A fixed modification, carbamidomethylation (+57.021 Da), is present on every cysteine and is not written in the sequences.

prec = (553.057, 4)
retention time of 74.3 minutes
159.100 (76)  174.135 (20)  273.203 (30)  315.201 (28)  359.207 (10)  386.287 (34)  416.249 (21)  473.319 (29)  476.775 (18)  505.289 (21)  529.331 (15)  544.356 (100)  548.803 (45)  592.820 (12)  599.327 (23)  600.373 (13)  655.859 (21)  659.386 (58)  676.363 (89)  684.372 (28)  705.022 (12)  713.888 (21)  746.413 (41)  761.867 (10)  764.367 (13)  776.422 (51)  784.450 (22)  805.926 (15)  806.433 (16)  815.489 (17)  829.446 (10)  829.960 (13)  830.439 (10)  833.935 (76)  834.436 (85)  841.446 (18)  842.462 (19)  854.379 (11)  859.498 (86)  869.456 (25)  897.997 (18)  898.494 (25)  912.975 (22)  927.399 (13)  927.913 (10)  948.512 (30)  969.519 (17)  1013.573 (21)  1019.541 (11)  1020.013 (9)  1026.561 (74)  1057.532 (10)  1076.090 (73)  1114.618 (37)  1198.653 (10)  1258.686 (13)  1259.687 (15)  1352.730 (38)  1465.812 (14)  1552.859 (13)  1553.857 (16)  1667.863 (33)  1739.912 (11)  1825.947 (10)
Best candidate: RVLSADSLGPTSGAPSPAITRR 0.99
Monoisotopic mass: 2208.1975 Da; Explained intensity: 80%; Bond coverage: 18 of 21; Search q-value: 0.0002; From protein: Proline rich 36 (Prr36, E9PV26); Organism: Mus musculus; Measured neutral mass: 2208.199 Da; Residues the ladder does not order: G9-P10, A14-P15, S16-P17
Peak annotations: 159.100 z1+, 315.201 z2+, 416.249 z3+, 529.331 z4+, 600.373 z5+, 784.450 z7+, 476.775 z9++, 505.289 z10++, 548.803 z11++, 599.327 z12++, 676.363 z14++, 776.422 z16++, 833.935 z17++, 869.456 z18++, 912.975 z19++, 969.519 z20++, 174.135 c1+, 273.203 c2+, 386.287 c3+, 473.319 c4+, 544.356 c5+, 659.386 c6+, 746.413 c7+, 859.498 c8+, 1013.573 c10+, 1114.618 c11+, 1258.686 c13+, 713.888 c15++, 805.926 c17++, 841.446 c18++, 897.997 c19++, 948.512 c20++, 1026.561 c21++, 1198.653 z12+H+, 1352.730 z14+H+, 1465.812 z15+H+, 1667.863 z17+H+, 1825.947 z19+H+, 806.433 c17++ isotope, 834.436 z17++ isotope, 898.494 c19++ isotope, 1259.687 c13+ isotope

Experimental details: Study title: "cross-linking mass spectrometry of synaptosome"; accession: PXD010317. Species: Mus musculus. Cross-linking mass spectrometry with the MS-cleavable cross-linker DSSO was used to map protein-protein interactions and complex architecture in synaptosome and microsome fractions from mouse hippocampus and cerebellum. Each preparation was fractionated by strong cation exchange and the later, higher-charged fractions were analysed by LC-MS. Experimental condition: run type: fraction series; strain: C57BL/6; material: hippocampus; extract: synaptosome fraction; treatment: DSSO cross-linking; fraction: SCX fraction 19. Digestion protease: trypsin. Fragmentation: ETD; instrument: LTQ Orbitrap Elite.